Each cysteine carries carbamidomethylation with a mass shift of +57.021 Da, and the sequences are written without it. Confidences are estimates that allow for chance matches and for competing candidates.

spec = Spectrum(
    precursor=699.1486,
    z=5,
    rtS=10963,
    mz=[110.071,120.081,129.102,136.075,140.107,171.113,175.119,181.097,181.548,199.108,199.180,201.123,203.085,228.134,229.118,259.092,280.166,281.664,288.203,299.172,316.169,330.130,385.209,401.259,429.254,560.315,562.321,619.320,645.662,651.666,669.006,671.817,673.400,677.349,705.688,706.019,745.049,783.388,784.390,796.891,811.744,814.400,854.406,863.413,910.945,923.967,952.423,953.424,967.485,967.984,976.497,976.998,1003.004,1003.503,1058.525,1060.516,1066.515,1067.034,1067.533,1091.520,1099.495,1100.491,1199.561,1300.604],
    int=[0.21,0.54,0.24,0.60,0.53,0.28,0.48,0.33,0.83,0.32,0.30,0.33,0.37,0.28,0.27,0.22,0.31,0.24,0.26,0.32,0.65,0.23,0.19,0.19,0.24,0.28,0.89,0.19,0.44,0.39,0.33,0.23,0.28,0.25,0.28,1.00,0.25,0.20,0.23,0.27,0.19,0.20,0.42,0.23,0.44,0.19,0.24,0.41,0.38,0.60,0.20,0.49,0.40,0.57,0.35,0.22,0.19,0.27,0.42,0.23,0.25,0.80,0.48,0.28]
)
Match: MALIQMGSVEEAVQALIDLHNHDLGEN[Deamidated]HHLR, near certain, 99%
Mods: deamidation on N27; Elemental formula: C149H239N45O48S2; Error: -0.6 ppm; Backbone bonds with an ion: 18 of 30; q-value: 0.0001; Order not shown by the fragments: M1-A2, Q5-E10, E11-V13, L19-H20, N21-H22, G25-E26
Peaks accounted for:
  110.07 imm(H)
  175.12 y1
  203.09 b2
  281.66 y4^2
  288.20 y2
  299.17 internal AVQ
  316.17 b3
  330.13 internal EEA
  401.26 a4
  429.25 b4
  562.32 y4
  669.01 y17^3
  671.82 y11^2
  677.35 y5
  796.89 y13^2
  814.40 b8-18
  854.41 y14^2
  863.41 y7
  910.95 y15^2
  967.49 y16^2
  967.98 y16^2 13C
  976.50 y8
  1003.00 y17^2
  1003.50 y17^2 13C
  1058.53 y18-17^2
  1060.52 b10
  1067.03 y18^2
  1067.53 y18^2 13C
  1091.52 y9

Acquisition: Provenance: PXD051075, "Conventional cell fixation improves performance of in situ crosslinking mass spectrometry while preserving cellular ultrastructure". Organisms in this study: Escherichia coli and Homo sapiens. Sample details: strain: A549; material: cells; treatment: 4% formaldehyde fixation; dose: 1 mM labeling reagent; time: 30 min labeling; medium: Ham's F-12K with 10% FBS. The digest was prepared with trypsin. Instrument used: Orbitrap Eclipse. Fragmentation used: HCD.